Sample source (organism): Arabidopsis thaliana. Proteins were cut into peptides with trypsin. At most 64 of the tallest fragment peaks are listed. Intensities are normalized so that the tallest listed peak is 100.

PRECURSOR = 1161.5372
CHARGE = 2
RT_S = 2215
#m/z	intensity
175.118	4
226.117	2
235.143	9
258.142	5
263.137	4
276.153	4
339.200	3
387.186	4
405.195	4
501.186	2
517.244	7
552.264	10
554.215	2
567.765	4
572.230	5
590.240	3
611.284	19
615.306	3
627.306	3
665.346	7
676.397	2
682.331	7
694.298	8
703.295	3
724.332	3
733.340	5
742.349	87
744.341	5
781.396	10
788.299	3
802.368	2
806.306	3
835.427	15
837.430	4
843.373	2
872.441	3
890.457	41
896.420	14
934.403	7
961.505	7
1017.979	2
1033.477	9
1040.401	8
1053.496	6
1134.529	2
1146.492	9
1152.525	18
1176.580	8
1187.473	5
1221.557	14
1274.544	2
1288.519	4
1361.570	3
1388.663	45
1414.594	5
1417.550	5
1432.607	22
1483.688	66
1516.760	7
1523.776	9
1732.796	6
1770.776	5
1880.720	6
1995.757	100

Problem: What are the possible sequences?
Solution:
1. SEAGSSASEKPDQSAPGALFEEK | near certain, 99%

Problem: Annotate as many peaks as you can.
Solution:
mz,ion
276.15,y2
405.20,y3
552.26,y4
665.35,y5
890.46,y8
961.51,y9
1176.58,y11
1388.66,y13
1516.76,y14
1017.98,y20++
1053.50,y21++
590.24,b7
806.31,b9
934.40,b10
1146.49,b12
1274.54,b13
1361.57,b14
1432.61,b15
258.14,y2-H2O
387.19,y3-H2O
872.44,y8-H2O
501.19,b6-H2O
572.23,b7-H2O
788.30,b9-H2O
1414.59,b15-H2O
1152.53,precursor-H2O++
226.12,internal-APG
339.20,internal-PGAL
615.31,internal-PGALFE